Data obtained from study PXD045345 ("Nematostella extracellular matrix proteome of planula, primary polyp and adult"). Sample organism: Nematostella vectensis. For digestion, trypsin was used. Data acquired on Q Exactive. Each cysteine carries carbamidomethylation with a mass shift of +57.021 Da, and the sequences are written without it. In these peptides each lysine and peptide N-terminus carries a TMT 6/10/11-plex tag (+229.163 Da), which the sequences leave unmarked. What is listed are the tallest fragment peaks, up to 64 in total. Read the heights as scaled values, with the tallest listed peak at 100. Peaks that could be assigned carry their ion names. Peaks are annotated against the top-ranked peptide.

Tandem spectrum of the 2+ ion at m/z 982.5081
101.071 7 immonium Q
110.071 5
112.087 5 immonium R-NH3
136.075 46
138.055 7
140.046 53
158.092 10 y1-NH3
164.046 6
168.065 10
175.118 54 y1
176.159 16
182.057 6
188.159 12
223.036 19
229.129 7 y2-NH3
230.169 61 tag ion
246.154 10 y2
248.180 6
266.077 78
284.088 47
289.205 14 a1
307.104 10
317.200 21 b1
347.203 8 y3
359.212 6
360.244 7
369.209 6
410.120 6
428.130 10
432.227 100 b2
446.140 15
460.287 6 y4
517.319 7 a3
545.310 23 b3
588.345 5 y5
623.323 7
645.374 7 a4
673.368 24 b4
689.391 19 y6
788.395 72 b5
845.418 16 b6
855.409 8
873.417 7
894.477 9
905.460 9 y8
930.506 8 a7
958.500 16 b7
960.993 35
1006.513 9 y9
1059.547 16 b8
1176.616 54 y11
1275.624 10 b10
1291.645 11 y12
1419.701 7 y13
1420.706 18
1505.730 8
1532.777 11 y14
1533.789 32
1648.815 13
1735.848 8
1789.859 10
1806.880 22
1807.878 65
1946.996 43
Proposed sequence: SDLQDGLTSETQLTAR [almost certain]
Modified residues: only the fixed ones; Calculated mass: 1963.0061 Da; Precursor error: -2.3 ppm; From protein: Malonyl-CoA decarboxylase (NEMVEDRAFT_v1g117537, A7SGM1); Location: 34-49; Neutral mass: 1963.002 Da; Residues the ladder does not order: S9-E10